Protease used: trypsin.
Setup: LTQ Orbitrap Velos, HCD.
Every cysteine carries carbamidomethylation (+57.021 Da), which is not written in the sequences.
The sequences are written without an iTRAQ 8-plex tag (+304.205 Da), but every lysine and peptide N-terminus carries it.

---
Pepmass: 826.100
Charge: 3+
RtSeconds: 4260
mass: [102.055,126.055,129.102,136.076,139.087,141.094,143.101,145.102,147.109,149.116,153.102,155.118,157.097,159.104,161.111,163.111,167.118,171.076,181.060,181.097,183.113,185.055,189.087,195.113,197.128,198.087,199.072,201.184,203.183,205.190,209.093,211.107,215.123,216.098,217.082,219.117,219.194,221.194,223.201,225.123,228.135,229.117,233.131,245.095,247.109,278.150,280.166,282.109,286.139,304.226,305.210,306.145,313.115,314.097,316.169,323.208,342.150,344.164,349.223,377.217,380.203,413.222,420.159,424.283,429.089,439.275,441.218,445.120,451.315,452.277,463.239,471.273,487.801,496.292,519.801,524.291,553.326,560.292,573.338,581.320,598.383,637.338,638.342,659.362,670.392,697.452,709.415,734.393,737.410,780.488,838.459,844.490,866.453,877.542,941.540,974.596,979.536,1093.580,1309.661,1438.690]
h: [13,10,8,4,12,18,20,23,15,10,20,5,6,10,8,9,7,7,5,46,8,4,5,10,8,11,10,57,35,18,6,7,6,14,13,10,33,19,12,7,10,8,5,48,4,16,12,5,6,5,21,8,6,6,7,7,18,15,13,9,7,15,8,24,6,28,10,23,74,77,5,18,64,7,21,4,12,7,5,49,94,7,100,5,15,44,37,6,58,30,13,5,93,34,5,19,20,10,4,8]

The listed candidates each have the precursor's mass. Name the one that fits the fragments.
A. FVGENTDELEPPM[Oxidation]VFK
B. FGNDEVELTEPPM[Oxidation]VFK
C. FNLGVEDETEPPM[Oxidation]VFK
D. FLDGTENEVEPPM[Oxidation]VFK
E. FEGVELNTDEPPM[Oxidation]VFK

Selected: E, FEGVELNTDEPPM[Oxidation]VFK. The counts of b and y ions that match are 12 for A, 11 for B, 11 for C, 13 for D and 16 for E.

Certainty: confident, 99%
Assigned peaks: b3 638.342, y2 598.383, b5 866.453, b1 452.277, y1 451.315, y6-CH4SO++ 487.801, b4 737.410, b2 581.320, y3 697.452, a4 709.415, y5-CH4SO 877.542, y4-CH4SO 780.488, y5-CH4SO++ 439.275, a1 424.283, y6++ 519.801, cleaved tag 305.210, b6 979.536, y6-CH4SO 974.596, internal PPM[Oxidation] 342.150, y5++ 471.273, internal PM[Oxidation]V 344.164, Imm-E 102.055, a5 838.459, a2 553.326, internal PPM[Oxidation]V 441.218, b7 1093.580, b10 1438.690, internal EGV 286.139, y5 941.540, y4 844.490, b9 1309.661